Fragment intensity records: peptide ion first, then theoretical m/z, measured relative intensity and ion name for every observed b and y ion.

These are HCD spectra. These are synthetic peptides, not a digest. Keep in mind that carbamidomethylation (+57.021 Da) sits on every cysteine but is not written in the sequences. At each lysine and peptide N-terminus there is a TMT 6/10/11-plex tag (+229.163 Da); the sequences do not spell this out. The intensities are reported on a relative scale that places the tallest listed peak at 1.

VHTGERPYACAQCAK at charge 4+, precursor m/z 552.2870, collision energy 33
[
224.160/0.030 y2 2+
233.652/0.050 b2 2+
284.176/0.030 b3 2+
304.175/0.160 y3 2+
329.239/0.070 b1
368.205/0.040 y4 2+
376.276/0.790 y1
390.547/0.010 b8 3+
414.226/0.050 b9 3+
447.313/1.000 y2
455.259/0.080 b6 2+
466.298/0.070 b2
467.570/0.300 b10 3+
485.246/0.020 y10 3+
491.249/0.100 b11 3+
528.260/0.030 y11 3+
533.935/0.080 b12 3+
585.317/0.060 b8 2+
587.278/0.040 b13 3+
607.344/0.780 y3
620.835/0.300 b9 2+
700.851/0.450 b10 2+
727.366/0.020 y10 2+
735.402/0.070 y4
736.369/0.410 b11 2+
791.887/0.010 y11 2+
800.399/0.250 b12 2+
]

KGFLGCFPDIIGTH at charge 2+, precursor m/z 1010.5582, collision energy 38
[
156.077/0.620 y1
257.124/0.130 y2
314.146/0.260 y3
427.230/0.110 y4
540.314/0.050 y5
587.428/0.140 b1
634.865/0.230 b7 2+
644.450/0.050 b2
740.905/1.000 b9 2+
752.394/0.030 y7
791.518/0.100 b3
797.447/0.100 b10 2+
853.989/0.030 b11 2+
882.500/0.020 b12 2+
904.602/0.090 b4
961.624/0.060 b5
1121.654/0.110 b6
1268.723/0.100 b7
1480.802/0.190 b9
1593.886/0.030 b10
]

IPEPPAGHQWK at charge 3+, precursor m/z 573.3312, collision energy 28
[
343.254/0.360 b1
345.710/0.020 y3 2+
376.276/0.200 y1
414.240/0.180 y4 2+
442.751/0.100 y5 2+
514.790/0.310 b8 2+
526.796/0.040 y7 2+
562.355/0.560 y2
569.350/0.510 b3
575.322/1.000 y8 2+
578.819/0.450 b9 2+
666.402/0.020 b4
671.859/0.040 b10 2+
688.370/0.240 y10 2+
690.414/0.280 y3
827.473/0.020 y4
834.492/0.060 b6
884.494/0.020 y5
891.514/0.150 b7
955.531/0.020 y6
1028.573/0.030 b8
1052.584/0.020 y7
]

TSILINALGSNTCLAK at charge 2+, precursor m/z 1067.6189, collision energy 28
[
331.218/0.240 b1
376.276/0.690 y1
418.250/0.210 b2
447.313/0.420 y2
531.334/0.640 b3
560.397/0.120 y3
644.418/0.960 b4
720.428/0.170 y4
757.502/1.000 b5
821.475/0.180 y5
871.545/0.510 b6
935.518/0.210 y6
942.582/0.620 b7
1022.550/0.290 y7
1055.666/0.810 b8
1079.572/0.930 y8
1112.688/0.210 b9
1192.656/0.350 y9
1199.720/0.080 b10
1263.693/0.230 y10
1313.763/0.050 b11
1377.736/0.470 y11
1414.810/0.040 b12
1490.820/0.180 y12
1603.904/0.140 y13
1758.962/0.050 b15
]

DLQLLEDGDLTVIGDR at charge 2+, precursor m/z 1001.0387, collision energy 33
[
175.119/0.770 y1
290.146/0.030 y2
345.197/0.830 b1
347.167/0.160 y3
458.281/0.430 b2
460.251/0.170 y4
559.320/0.090 y5
586.340/1.000 b3
660.367/0.110 y6
699.424/0.690 b4
773.452/0.900 y7
812.508/0.450 b5
888.479/0.040 y8
941.551/0.270 b6
945.500/0.940 y9
1056.578/0.530 b7
1060.527/0.290 y10
1113.599/0.040 b8
1189.570/0.300 y11
1228.626/0.410 b9
1302.654/0.310 y12
1341.710/0.070 b10
1415.738/0.250 y13
1442.758/0.070 b11
1541.826/0.050 b12
1543.796/0.100 y14
1654.910/0.030 b13
1656.880/0.170 y15
1826.958/0.070 b15
]

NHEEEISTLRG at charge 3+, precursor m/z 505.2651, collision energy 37
[
232.140/0.050 y2
241.140/0.460 b2 2+
305.661/0.650 b3 2+
344.213/0.480 b1
345.224/0.130 y3
370.182/0.670 b4 2+
434.704/0.490 b5 2+
446.272/0.180 y4
481.272/0.780 b2
491.246/0.020 b6 2+
517.262/0.010 y9 2+
533.304/1.000 y5
610.315/0.140 b3
646.388/0.440 y6
739.357/0.100 b4
775.431/0.320 y7
868.400/0.140 b5
904.473/0.250 y8
1033.516/0.050 y9
]

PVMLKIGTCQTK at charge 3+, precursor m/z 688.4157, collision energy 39
[
327.223/0.050 b1
376.276/1.000 y1
426.291/0.610 b2
477.323/0.480 y2
514.341/0.700 b5 2+
557.332/0.560 b3
570.883/0.220 b6 2+
599.393/0.120 b7 2+
605.382/0.240 y3
649.917/0.120 b8 2+
670.416/0.340 b4
697.416/0.180 y8 2+
729.932/0.060 b9 2+
753.958/0.190 y9 2+
765.413/0.230 y4
793.962/0.080 b10 2+
819.478/0.260 y10 2+
866.460/0.160 y5
869.012/0.070 y11 2+
923.482/0.690 y6
1027.674/0.080 b5
1036.566/0.300 y7
]